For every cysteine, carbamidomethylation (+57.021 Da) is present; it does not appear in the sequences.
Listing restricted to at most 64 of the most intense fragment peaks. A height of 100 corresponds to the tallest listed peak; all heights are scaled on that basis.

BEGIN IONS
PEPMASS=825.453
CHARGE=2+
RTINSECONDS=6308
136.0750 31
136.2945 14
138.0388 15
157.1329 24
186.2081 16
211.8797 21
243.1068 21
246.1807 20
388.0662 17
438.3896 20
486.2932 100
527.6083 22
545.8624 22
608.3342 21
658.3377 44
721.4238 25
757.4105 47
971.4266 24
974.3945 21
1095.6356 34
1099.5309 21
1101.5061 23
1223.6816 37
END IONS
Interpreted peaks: immonium Y at 136.08 | y_2 at 246.18 | y_5 at 608.33 | y_6 at 721.42 | y_10 at 1095.64 | y_11 at 1223.68
Suggested sequence: INQAQGFAVLYQAVK (0.90)
Modifications: none
Chemical formula: C76H120N20O21
Monoisotopic mass: 1648.8937 Da
Bond coverage: 5 of 14
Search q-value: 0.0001
Protein: Kremen protein 1 (KREMEN1, Q96MU8)
Residues: 308-322
Neutral mass: 1648.891 Da
Stretches of unproven order: I1-A4, G6-V9, Y11-A13, V14-K15

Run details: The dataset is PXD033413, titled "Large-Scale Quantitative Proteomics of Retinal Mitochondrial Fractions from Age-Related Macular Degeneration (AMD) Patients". In terms of species, the sample is from Homo sapiens. Sample conditions: material: retinal pigment epithelium, organelle-enriched fraction; clinical group: early AMD (Minnesota Grading System stage 2). The proteins had been digested by trypsin. Mass spectrometer used: Orbitrap Fusion Lumos.